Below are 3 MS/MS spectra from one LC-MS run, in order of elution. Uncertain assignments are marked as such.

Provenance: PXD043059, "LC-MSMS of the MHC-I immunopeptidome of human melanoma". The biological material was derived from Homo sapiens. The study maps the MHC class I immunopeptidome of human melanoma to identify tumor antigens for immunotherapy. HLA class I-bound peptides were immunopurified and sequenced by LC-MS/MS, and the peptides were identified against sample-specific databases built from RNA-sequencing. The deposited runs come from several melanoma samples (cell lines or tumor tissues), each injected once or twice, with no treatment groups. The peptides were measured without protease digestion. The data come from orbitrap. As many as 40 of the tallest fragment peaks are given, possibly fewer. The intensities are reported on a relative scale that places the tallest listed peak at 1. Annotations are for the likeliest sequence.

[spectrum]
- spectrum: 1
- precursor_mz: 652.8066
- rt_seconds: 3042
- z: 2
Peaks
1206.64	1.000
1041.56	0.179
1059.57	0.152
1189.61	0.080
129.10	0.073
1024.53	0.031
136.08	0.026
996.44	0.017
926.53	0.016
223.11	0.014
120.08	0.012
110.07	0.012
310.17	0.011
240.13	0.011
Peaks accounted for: none made
Candidate peptides: unidentified

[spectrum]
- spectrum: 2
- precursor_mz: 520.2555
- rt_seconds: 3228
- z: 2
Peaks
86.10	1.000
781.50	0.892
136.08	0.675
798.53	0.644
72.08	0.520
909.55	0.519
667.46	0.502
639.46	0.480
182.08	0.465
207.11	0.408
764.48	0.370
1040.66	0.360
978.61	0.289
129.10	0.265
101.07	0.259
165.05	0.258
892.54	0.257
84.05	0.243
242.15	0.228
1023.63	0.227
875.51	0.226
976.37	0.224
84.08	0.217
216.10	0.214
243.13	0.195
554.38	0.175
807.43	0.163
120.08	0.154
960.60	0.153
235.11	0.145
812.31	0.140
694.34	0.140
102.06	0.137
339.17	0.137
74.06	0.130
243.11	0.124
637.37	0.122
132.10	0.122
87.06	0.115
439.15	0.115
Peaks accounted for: none made
Candidate peptides: unidentified

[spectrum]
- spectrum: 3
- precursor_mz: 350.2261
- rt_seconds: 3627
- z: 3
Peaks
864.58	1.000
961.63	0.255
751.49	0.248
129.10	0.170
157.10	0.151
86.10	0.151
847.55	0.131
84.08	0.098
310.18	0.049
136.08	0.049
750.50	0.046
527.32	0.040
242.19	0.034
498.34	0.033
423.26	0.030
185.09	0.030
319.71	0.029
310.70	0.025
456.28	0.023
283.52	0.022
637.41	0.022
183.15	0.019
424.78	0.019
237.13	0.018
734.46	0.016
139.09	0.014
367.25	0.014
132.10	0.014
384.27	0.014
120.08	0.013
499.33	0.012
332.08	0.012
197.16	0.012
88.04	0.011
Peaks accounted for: L/I immonium at 86.10, y1 at 132.10, a2 at 157.10, b2 at 185.09, internal PLR at 367.25, y6 2+ at 384.27, y4 at 498.34, y5-NH3 at 637.41, y6-NH3 at 750.50, y7-NH3 at 847.55, y7 at 864.58, y8 at 961.63
Candidate peptides:
* SPPLRPRLL, probable
Elemental formula: C48H85N15O11
Theoretical neutral mass: 1047.6553 Da
Precursor error: +1.1 ppm
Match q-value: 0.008